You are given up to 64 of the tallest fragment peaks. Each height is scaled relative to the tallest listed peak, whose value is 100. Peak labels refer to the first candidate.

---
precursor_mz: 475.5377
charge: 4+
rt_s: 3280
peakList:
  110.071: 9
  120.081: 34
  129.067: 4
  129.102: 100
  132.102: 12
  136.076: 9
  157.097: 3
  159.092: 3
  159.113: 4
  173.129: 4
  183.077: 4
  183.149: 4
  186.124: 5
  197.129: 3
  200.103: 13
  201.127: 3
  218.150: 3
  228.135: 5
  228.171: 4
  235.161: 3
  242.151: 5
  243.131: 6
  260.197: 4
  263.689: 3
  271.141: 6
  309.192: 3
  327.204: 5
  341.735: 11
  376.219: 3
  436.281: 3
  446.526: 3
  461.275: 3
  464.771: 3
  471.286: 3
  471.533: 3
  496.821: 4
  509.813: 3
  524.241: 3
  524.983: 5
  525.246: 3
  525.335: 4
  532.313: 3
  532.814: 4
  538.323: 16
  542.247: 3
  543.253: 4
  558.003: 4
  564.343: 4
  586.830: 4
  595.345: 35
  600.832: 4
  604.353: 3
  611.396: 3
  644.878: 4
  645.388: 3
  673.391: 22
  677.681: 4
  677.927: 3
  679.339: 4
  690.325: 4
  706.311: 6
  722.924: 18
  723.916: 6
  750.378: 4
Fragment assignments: 436.281 y8++, 509.813 y9++, 538.323 y10++, 595.345 y11++, 644.878 y12++, 673.391 y13++, 722.924 y14++, 524.983 y15+++, 558.003 y16+++, 228.135 b2+, 327.204 b3+, 201.127 y2-H2O+, 586.830 y11-NH3++, 309.192 b3-H2O+, 271.141 internal GVN, 120.081 F immonium
ID: (+42.01)-GKVKVGVNGFGRIGRLVT [0.99]
PTMs: acetylation on the N-terminus; Elemental formula: C85H147N27O22; Error: +0.2 ppm; Bonds covered: 9 of 17; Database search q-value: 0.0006; Residues whose order the peaks leave open: G1-K2, G11-T18

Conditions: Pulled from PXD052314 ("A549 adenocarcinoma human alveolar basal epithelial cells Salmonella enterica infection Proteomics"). The study's record names Escherichia coli and Homo sapiens. Experimental condition: strain: A549; material: cells. Peptides analyzed as is, no protease digest. The peptide ions were fragmented by HCD; the mass spectrometer was Orbitrap Exploris 480.